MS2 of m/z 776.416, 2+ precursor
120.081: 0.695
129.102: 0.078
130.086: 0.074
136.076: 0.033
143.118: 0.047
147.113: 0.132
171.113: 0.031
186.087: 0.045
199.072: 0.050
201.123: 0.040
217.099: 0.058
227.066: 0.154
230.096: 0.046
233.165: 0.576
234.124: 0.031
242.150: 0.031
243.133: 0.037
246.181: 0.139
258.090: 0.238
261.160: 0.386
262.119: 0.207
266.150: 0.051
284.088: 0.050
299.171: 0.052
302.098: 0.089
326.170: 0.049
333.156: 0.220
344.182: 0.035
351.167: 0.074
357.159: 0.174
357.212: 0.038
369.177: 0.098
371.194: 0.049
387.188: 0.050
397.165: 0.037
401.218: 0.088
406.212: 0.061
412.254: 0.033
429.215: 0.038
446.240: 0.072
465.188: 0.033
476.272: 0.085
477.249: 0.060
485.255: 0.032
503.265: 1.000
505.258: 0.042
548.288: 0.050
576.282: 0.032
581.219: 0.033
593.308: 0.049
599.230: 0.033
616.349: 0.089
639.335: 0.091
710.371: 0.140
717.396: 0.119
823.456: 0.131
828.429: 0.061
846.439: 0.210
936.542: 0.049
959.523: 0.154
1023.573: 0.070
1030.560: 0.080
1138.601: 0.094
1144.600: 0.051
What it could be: {"FLFNAIETLPC(cam)VK": "secure, 99%"}
Modified residues: carbamidomethylation on C11
Formula: C73H114N16O19S
Monoisotopic mass: 1550.8167 Da
Share of listed intensity explained: 72%
Bond coverage: 11 of 12
Ion assignments: 120.081 = Imm-F, 129.102 = y1-H2O, 130.086 = y1-NH3, 147.113 = y1, 186.087 = int NA, 230.096 = int PC(cam)-CO, 233.165 = a2, 234.124 = int FN-CO, 243.133 = int IE, 246.181 = y2, 258.090 = int PC(cam), 261.160 = b2, 262.119 = int FN, 299.171 = int NAI, 326.170 = int IET-H2O, 333.156 = int FNA, 344.182 = int IET, 357.159 = int PC(cam)V, 406.212 = y3, 446.240 = int LFNA, 485.255 = y4-H2O, 503.265 = y4, 576.282 = b5-NH3, 593.308 = b5, 616.349 = y5, 717.396 = y6, 828.429 = y7-H2O, 846.439 = y7, 959.523 = y8, 1030.560 = y9, 1144.600 = y10

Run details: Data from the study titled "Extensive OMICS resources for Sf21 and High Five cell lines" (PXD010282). Species in the dataset: Spodoptera frugiperda and Trichoplusia ni. Digest: trypsin. Processing: isotope clusters collapsed and converted to charge 1; other peaks left as measured.